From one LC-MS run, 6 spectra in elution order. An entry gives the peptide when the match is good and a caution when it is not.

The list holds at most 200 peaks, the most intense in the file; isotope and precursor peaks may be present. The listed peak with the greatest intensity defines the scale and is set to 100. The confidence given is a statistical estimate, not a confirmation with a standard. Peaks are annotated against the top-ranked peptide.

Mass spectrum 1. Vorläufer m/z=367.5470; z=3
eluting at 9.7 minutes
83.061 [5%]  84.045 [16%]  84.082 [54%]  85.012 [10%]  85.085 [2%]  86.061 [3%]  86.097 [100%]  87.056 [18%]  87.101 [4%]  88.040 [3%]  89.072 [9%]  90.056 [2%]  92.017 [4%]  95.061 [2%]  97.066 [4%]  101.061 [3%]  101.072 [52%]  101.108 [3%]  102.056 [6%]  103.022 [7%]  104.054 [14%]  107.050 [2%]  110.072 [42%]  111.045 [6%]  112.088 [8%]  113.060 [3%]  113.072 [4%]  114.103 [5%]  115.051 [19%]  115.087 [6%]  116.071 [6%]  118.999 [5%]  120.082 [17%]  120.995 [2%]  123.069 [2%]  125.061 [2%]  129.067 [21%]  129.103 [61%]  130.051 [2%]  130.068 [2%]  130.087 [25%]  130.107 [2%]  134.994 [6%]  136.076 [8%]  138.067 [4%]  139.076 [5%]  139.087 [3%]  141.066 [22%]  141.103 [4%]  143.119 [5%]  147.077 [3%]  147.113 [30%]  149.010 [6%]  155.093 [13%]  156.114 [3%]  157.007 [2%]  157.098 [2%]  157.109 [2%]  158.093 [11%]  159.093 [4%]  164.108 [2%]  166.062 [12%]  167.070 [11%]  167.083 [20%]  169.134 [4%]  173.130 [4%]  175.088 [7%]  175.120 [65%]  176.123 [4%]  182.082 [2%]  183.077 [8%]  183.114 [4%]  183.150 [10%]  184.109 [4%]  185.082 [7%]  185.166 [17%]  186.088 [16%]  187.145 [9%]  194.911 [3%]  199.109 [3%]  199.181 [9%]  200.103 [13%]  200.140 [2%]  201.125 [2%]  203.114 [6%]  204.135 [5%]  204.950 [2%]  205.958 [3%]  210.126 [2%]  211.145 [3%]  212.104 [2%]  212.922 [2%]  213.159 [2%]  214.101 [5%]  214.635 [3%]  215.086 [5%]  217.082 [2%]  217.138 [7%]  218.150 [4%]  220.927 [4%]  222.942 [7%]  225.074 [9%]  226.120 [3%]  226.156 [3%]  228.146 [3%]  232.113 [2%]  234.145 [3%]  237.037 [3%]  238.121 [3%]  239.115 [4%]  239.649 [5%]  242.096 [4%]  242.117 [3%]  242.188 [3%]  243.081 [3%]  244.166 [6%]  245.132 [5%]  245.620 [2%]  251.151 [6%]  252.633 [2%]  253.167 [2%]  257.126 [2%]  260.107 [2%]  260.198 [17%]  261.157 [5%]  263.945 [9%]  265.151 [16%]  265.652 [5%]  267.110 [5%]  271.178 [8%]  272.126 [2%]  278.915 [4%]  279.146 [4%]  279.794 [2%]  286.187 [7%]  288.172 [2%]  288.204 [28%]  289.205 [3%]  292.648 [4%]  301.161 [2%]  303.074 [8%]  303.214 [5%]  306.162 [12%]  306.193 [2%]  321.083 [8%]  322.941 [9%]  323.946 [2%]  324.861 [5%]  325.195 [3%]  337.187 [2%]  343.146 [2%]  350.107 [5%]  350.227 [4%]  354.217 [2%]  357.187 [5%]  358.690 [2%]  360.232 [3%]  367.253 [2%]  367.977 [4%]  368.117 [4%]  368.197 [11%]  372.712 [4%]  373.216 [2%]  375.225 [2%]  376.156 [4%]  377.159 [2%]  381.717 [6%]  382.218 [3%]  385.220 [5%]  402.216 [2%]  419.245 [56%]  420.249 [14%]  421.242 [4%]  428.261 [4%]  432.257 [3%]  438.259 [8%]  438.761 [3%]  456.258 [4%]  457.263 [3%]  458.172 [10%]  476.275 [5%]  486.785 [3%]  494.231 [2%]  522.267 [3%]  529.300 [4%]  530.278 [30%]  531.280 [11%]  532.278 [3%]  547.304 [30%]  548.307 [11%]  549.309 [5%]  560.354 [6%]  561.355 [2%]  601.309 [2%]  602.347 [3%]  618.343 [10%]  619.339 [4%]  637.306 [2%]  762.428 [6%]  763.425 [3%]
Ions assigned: y1 (175.120); y2 (303.214); y3 (432.257); y4 (560.354); y5 (762.428); y5^2 (381.717); y6^2 (438.259); y7^2 (486.785); y7^3 (324.861); b2 (129.067); b3 (226.120); y1-H2O (157.109); y1-NH3 (158.093); y2-NH3 (286.187); y5-H2O^2 (372.712); a2 (101.072); E-H2O immonium (84.045); K-NH3 immonium (84.082); L/I immonium (86.097); K immonium (101.108); E immonium (102.056); R-NH3 immonium (112.088); W immonium (159.093); K-NH3 immonium M+1 (85.085); L/I immonium M+1 (87.101); b2 M+1 (130.068); y1 M+1 (176.123); y7^3 M+1 (325.195); y5-H2O^2 M+1 (373.216); y5^2 M+1 (382.218); y6^2 M+1 (438.761); y4 M+1 (561.355); y5 M+1 (763.425)
Candidates, best first: {"GAPLW[Oxidation]KEKR": "75%"}

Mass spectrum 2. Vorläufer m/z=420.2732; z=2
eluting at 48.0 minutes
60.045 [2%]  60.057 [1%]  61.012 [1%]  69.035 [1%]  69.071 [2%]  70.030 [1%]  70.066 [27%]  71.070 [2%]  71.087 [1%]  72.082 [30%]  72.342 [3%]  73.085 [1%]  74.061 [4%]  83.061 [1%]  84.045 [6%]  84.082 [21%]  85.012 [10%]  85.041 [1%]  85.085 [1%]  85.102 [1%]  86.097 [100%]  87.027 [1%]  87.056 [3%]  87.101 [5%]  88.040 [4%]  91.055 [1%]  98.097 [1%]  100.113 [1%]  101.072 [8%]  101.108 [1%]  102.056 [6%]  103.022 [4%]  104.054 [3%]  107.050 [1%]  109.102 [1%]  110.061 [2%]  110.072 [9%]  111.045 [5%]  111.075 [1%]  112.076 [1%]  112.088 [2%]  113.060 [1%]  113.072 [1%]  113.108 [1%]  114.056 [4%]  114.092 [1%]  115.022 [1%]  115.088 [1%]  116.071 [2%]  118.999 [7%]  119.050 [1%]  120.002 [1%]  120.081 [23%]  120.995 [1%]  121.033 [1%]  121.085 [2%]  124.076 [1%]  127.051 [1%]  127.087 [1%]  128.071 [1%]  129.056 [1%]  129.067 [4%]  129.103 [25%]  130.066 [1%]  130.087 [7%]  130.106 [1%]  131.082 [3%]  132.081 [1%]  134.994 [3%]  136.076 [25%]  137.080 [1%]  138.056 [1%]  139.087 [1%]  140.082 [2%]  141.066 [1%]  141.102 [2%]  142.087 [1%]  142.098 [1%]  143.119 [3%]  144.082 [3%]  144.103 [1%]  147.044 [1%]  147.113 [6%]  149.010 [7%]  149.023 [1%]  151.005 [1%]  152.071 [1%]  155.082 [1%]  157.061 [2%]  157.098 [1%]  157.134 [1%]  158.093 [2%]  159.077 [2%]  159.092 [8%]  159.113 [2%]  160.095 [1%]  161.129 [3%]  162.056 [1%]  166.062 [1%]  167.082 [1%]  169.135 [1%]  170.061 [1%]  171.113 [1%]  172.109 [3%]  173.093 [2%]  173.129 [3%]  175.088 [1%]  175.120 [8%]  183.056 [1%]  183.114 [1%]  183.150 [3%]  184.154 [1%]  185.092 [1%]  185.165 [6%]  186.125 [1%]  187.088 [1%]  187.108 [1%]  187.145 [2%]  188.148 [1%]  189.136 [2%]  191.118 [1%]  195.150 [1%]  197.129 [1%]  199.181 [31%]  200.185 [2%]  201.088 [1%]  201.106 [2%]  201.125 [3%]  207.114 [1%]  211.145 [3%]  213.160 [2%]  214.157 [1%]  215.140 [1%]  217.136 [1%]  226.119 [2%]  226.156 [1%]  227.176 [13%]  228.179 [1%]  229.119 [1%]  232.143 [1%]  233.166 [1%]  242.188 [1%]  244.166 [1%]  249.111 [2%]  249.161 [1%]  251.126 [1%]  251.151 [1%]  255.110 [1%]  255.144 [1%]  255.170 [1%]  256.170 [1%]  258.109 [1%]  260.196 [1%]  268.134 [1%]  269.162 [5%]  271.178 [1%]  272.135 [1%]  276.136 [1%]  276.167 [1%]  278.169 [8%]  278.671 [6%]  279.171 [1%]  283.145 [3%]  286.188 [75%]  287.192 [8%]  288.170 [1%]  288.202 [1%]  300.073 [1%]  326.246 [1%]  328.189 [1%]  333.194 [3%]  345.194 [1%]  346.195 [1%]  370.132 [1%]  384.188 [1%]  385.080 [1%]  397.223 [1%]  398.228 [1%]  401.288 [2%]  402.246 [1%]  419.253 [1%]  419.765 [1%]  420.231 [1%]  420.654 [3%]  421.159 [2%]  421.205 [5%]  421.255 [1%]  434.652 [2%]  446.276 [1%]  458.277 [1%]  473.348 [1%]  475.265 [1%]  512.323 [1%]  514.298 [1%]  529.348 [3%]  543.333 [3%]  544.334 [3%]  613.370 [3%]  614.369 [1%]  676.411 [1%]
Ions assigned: y1 (189.136); y2 (286.188); y4 (514.298); y5 (613.370); b2 (227.176); b3 (326.246); y1-NH3 (172.109); y2-NH3 (269.162); y3-NH3 (384.188); a2 (199.181); internal IV-CO (185.165); internal ID-CO (201.125); internal IV (213.160); internal ID (229.119); internal VID (328.189); P immonium (70.066); V immonium (72.082); L/I immonium (86.097); D immonium (88.040); P immonium M+1 (71.070); V immonium M+1 (73.085); L/I immonium M+1 (87.101); a2 M+1 (200.185); b2 M+1 (228.179); y2 M+1 (287.192); y5 M+1 (614.369)
Candidates, best first: {"LIVIDPR[Methyl]": "70%"}

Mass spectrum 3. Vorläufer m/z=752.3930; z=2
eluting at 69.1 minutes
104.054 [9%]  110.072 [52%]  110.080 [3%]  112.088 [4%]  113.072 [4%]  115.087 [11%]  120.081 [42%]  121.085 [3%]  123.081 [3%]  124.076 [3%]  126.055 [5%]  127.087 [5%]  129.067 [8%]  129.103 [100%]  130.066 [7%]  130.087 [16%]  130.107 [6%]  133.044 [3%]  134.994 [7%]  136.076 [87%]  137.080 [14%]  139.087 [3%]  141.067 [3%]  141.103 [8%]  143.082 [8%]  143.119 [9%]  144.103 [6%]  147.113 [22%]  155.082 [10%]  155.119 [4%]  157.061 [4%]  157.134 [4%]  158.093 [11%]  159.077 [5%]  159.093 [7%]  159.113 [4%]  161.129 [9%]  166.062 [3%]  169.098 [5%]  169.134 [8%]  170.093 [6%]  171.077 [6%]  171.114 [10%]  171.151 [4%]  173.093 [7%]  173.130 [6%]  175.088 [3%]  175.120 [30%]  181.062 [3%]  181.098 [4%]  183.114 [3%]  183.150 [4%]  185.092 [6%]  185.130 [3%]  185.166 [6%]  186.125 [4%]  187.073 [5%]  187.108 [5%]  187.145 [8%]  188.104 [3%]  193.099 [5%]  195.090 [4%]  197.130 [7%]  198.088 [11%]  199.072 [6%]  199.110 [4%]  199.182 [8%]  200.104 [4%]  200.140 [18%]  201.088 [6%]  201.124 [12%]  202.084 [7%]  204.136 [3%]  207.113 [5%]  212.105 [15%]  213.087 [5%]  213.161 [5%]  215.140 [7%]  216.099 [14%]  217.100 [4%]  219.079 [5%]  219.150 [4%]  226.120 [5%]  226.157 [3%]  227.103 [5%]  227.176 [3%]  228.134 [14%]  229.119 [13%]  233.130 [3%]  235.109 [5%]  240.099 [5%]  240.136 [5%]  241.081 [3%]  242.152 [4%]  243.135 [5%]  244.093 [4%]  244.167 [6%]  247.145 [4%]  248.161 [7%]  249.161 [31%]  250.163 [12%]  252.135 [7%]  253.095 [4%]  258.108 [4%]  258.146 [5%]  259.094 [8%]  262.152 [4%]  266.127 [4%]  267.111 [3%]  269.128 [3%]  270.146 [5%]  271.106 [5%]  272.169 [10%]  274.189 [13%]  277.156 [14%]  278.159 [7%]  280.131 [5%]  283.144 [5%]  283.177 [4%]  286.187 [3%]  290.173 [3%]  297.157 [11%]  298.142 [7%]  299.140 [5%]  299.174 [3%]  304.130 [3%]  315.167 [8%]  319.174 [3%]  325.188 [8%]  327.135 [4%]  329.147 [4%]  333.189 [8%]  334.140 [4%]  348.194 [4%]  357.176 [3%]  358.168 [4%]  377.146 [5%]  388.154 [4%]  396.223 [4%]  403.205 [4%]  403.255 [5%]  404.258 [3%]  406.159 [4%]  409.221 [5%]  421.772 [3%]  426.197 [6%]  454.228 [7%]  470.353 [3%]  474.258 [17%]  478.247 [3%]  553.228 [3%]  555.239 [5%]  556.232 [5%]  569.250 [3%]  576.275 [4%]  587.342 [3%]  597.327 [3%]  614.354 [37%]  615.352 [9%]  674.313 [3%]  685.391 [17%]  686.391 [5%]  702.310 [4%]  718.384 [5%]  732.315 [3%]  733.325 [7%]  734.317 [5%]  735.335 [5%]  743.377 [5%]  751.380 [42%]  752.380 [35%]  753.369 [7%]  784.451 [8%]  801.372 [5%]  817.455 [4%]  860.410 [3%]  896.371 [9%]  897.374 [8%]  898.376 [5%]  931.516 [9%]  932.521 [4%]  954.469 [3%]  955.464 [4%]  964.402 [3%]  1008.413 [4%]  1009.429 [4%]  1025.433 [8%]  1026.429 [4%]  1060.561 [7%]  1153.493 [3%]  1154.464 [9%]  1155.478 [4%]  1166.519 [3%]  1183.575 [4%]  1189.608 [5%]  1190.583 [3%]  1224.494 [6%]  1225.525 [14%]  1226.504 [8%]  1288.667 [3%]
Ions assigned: y1 (147.113); y2 (290.173); y3 (403.255); y5 (614.354); y6 (685.391); y7 (784.451); y8 (931.516); y9 (1060.561); y10 (1189.608); y11 (1288.667); b2 (216.099); b3 (315.167); y1-H2O (129.103); y1-NH3 (130.087); y5-NH3 (597.327); b2-H2O (198.088); b2-NH3 (199.072); b3-H2O (297.157); b3-NH3 (298.142); b4-H2O (426.197); b5-H2O (555.239); b5-NH3 (556.232); b6-H2O (702.310); b7-H2O (801.372); a2 (188.104); precursor-H2O^2 (743.377); internal PNL (325.188); internal EEF-H2O (388.154); internal APNL (396.223); internal EEF (406.159); F immonium (120.081); F immonium M+1 (121.085); y1-H2O M+1 (130.107); b2 M+1 (217.100); y5 M+1 (615.352); y6 M+1 (686.391); y8 M+1 (932.521)
Candidates, best first: {"QSVEEFVAPNLE[Methyl]K": "70%"}

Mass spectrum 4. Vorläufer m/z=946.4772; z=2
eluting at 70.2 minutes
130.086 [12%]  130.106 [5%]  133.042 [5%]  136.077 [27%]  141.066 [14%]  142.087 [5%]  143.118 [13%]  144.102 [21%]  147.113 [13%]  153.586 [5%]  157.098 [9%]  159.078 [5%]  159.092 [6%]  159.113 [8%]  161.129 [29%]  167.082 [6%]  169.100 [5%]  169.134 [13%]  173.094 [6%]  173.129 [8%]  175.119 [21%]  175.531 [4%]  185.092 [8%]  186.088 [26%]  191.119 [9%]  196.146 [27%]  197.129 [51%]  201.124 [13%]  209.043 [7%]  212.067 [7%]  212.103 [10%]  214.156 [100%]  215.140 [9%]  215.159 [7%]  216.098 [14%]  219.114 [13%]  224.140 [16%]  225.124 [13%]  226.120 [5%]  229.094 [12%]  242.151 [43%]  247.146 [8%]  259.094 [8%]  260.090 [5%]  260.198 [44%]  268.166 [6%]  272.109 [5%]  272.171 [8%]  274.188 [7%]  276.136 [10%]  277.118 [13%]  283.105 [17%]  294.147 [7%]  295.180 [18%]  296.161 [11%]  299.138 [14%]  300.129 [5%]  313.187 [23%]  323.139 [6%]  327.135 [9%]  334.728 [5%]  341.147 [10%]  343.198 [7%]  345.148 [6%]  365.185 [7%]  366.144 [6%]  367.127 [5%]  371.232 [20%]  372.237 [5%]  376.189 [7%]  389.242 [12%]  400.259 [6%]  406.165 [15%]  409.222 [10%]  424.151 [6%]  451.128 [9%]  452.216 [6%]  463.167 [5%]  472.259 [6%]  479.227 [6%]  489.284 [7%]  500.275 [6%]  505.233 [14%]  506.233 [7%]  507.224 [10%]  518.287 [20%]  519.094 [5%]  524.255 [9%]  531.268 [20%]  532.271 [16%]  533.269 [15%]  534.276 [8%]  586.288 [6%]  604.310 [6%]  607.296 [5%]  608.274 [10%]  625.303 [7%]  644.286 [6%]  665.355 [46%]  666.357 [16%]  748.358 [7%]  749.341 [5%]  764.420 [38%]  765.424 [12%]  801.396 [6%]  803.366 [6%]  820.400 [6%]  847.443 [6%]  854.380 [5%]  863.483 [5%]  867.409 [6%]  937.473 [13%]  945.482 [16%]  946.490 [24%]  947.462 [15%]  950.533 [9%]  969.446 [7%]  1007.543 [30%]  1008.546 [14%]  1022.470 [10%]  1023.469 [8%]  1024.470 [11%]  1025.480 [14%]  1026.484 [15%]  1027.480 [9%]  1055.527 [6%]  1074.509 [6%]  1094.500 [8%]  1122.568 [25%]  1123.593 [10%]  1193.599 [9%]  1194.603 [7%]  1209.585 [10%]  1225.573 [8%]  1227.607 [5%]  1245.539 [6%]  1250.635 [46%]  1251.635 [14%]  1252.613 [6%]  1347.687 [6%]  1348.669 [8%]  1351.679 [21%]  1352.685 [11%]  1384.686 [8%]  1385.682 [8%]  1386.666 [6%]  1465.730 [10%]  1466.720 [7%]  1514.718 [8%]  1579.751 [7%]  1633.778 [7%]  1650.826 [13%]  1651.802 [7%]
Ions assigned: y1 (161.129); y2 (260.198); y3 (389.242); y4 (518.287); y5 (665.355); y6 (764.420); y7 (863.483); y8 (950.533); y9 (1007.543); y10 (1122.568); y11 (1193.599); y12 (1250.635); y13 (1351.679); y14 (1465.730); y15 (1579.751); y16 (1650.826); b2 (242.151); b3 (313.187); b13 (1227.607); y1-H2O (143.118); y1-NH3 (144.102); y3-H2O (371.232); y4-H2O (500.275); y16-NH3 (1633.778); b2-H2O (224.140); b2-NH3 (225.124); b3-H2O (295.180); b3-NH3 (296.161); b4-H2O (409.222); b5-NH3 (524.255); b6-NH3 (625.303); b9-H2O (867.409); b13-H2O (1209.585); a2 (214.156); precursor-H2O^2 (937.473); internal TG-H2O (141.066); internal TG (159.078); internal AN (186.088); internal NT (216.098); internal NN (229.094); internal VF (247.146); internal EE (259.094); internal DGS (260.090); internal FE (277.118); internal ANN (300.129); internal GSVV (343.198); internal VFE (376.189); internal FEE (406.165); internal VFEE (505.233); a2 M+1 (215.159); y3-H2O M+1 (372.237); internal VFEE M+1 (506.233); y5 M+1 (666.357); y6 M+1 (765.424); y9 M+1 (1008.546); y11 M+1 (1194.603); y12 M+1 (1251.635); y13 M+1 (1352.685)
Candidates, best first: {"QIANNTGADGSVVFEEVK[Methyl]": "85%"}

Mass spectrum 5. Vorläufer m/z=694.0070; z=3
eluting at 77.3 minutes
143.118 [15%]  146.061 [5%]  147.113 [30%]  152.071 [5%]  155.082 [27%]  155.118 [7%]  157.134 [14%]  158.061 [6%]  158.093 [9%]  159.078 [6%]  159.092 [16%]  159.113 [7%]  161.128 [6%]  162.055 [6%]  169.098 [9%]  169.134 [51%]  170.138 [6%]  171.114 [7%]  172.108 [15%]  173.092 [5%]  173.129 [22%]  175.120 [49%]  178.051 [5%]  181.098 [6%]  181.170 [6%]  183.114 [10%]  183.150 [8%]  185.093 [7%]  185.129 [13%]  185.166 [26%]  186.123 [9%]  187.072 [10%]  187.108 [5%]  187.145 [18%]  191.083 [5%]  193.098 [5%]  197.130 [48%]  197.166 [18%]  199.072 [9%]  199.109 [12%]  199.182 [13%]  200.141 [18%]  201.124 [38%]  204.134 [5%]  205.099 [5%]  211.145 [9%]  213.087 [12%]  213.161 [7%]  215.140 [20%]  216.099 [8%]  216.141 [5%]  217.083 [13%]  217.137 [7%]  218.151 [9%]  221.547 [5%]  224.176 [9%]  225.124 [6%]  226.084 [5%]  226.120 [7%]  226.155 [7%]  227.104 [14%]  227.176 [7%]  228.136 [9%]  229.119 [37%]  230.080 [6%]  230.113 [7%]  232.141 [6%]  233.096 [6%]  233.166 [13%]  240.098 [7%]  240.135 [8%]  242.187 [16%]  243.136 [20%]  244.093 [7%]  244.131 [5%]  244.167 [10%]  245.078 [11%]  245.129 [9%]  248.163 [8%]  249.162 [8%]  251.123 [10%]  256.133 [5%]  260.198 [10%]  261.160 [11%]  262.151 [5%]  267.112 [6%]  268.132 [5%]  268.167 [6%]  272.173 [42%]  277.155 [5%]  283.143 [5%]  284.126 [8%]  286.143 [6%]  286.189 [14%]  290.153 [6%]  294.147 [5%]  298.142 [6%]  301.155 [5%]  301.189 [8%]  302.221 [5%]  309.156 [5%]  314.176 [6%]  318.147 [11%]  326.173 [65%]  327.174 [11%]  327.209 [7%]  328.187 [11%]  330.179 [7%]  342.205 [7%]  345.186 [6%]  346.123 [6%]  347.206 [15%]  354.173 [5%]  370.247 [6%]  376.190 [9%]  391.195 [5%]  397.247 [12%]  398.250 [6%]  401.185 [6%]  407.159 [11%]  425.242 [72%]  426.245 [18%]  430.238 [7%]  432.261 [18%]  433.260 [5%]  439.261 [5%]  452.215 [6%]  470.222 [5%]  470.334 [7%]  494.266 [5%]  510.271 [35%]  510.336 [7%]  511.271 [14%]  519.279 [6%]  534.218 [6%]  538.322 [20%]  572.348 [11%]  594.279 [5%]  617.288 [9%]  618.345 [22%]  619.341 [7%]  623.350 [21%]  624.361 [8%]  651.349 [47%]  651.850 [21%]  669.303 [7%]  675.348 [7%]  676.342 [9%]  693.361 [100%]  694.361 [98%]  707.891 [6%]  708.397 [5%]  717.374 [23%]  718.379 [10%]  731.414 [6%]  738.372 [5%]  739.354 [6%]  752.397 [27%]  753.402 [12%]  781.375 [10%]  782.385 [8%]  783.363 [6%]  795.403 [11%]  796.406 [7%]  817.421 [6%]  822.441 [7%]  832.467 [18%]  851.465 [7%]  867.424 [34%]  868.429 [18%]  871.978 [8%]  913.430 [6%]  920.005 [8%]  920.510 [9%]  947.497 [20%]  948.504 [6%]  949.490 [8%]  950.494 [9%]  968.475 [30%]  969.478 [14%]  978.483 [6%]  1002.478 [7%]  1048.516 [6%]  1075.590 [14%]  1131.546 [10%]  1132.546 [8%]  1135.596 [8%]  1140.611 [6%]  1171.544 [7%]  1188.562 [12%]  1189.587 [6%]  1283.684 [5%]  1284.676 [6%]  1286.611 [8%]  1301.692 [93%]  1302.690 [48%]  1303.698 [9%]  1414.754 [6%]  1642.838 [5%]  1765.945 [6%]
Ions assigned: y3 (347.206); y4 (510.271); y5 (623.350); y6 (752.397); y7 (867.424); y8 (968.475); y9 (1131.546); y10 (1188.562); b2 (242.187); b3 (370.247); b4^2 (243.136); b6 (795.403); b8 (949.490); y1-NH3 (172.108); y3-NH3 (330.179); y10-NH3 (1171.544); b2-H2O (224.176); y4 M+1 (511.271); y6 M+1 (753.402); b6 M+1 (796.406); y7 M+1 (868.429); b8 M+1 (950.494); y8 M+1 (969.478); y9 M+1 (1132.546)
Candidates, best first: {"IKQDYFPGYTDELYSAR[Methyl]": "30%"}

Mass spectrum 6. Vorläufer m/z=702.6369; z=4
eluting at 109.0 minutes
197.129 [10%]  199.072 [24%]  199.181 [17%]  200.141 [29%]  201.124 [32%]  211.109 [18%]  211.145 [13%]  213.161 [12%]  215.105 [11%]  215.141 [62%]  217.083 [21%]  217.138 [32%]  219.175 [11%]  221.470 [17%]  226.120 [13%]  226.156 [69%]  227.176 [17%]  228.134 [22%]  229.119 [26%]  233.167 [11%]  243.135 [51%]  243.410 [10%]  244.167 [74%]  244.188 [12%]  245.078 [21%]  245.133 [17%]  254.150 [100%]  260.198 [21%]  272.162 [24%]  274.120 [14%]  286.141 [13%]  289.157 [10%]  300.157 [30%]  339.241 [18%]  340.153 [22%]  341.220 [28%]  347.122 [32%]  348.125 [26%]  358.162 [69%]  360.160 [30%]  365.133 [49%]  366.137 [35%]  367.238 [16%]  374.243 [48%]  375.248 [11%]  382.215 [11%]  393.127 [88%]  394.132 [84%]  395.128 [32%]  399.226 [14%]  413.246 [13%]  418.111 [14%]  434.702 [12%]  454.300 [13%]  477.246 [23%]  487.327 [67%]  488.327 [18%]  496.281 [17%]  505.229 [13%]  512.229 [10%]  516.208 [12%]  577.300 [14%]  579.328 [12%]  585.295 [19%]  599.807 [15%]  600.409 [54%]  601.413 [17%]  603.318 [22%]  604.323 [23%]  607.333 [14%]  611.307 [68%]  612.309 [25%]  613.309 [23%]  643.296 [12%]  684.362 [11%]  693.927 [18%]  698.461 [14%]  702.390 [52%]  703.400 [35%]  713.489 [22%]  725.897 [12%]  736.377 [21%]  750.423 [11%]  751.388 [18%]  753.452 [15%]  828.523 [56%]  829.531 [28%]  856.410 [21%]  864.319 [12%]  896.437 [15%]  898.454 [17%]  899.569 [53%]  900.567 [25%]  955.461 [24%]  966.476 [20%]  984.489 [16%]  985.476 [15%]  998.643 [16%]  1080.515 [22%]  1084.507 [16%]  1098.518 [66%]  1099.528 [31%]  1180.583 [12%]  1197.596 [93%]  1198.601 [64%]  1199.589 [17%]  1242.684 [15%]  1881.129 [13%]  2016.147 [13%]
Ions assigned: y2 (260.198); y3 (374.243); y4 (487.327); y4^2 (244.167); y5 (600.409); y6 (713.489); y7 (828.523); y8 (899.569); y9 (998.643); y11 (1242.684); b2 (243.135); b3 (300.157); b4 (399.226); b6 (607.333); b7 (736.377); b9 (984.489); b10 (1098.518); b11 (1197.596); b9-H2O (966.476); b10-H2O (1080.515); b11-NH3 (1180.583); a2 (215.141); a3 (272.162); a6 (579.328); internal GVA (228.134); internal VPG (254.150); internal EGV (286.141); internal IED-H2O (340.153); internal ILN (341.220); internal IED (358.162); internal PGVI (367.238); internal PGVIE (496.281); internal PGVIED (611.307); y3 M+1 (375.248); y4 M+1 (488.327); y5 M+1 (601.413); internal PGVIED M+1 (612.309); internal PGVIED M+2 (613.309); y7 M+1 (829.531); y8 M+1 (900.567); b10 M+1 (1099.528); b11 M+1 (1198.601)
Candidates, best first: {"IEGVAHEFTNVPGVIEDVADIILNIK isolated at M+2": "99%"}

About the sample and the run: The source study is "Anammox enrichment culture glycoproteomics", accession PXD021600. Species listed for the study: Candidatus Kuenenia stuttgartensis and Candidatus Brocadia sapporoensis. Conditions of this sample: material: enrichment culture biomass. The digestion used trypsin. The mass spectrometer used was Q Exactive, with HCD as the fragmentation method.